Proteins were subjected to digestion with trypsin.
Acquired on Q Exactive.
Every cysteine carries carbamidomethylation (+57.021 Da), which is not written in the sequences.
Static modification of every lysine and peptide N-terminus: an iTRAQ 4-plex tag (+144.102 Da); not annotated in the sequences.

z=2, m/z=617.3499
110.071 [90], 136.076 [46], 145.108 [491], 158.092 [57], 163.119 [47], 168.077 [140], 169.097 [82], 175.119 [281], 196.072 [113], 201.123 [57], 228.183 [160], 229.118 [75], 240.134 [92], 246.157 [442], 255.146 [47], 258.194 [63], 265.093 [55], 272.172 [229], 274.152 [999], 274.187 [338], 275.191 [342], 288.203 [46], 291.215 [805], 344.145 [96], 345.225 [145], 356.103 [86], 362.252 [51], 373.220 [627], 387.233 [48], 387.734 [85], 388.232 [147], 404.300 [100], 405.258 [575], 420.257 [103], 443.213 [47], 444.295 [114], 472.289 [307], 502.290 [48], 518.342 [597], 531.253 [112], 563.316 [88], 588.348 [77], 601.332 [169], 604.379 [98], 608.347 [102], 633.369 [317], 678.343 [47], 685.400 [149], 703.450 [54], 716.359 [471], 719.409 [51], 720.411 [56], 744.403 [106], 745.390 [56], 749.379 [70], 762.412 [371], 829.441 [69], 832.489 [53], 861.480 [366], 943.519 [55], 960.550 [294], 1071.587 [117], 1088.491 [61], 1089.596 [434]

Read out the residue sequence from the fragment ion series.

The 2+ precursor ion, m/z 617.3499, has neutral mass 1232.685 Da.

y series read C-terminus first; origin at water plus a proton (19.018):
y1 291.215: +272.197 = K(+144.10)
y2 405.258: +114.043 = N
y3 518.342: +113.084 = L/I
y4 633.369: +115.027 = D
y5 762.412: +129.043 = E
y6 861.480: +99.068 = V
y7 960.550: +99.070 = V
Step from the last y ion to MH+: 273.14 = E with the terminal +144.10

b ions: N-terminus first, starting mass one proton (1.007):
b1 274.152: +273.145 = E with the terminal +144.10
b2 373.220: +99.068 = V
b3 472.289: +99.069 = V
b4 601.332: +129.043 = E
b5 716.359: +115.027 = D
b6 829.441: +113.082 = L/I
Final b -> MH+ less water: 386.24 = perhaps K(+144.10) + N (order unknown)

The peptide EVVEDINK is the match, with a theoretical mass of 1232.686 Da. The ladders do not distinguish L from I.

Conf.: 99%
Assigned peaks: {"cleaved tag": 145.11, "internal-VE-CO": 201.12, "internal-VE": 229.12, "a1": 246.16, "b1": 274.15, "y1-NH3": 274.19, "y1": 291.22, "internal-VED": 344.15, "a2": 345.23, "b2": 373.22, "y2-NH3": 388.23, "y2": 405.26, "internal-VVED": 443.21, "a3": 444.30, "b3": 472.29, "y3": 518.34, "b4": 601.33, "prec-H2O²⁺": 608.35, "y4": 633.37, "b5": 716.36, "y5-H2O": 744.40, "y5-NH3": 745.39, "y5": 762.41, "b6": 829.44, "y6": 861.48, "y7-NH3": 943.52, "y7": 960.55}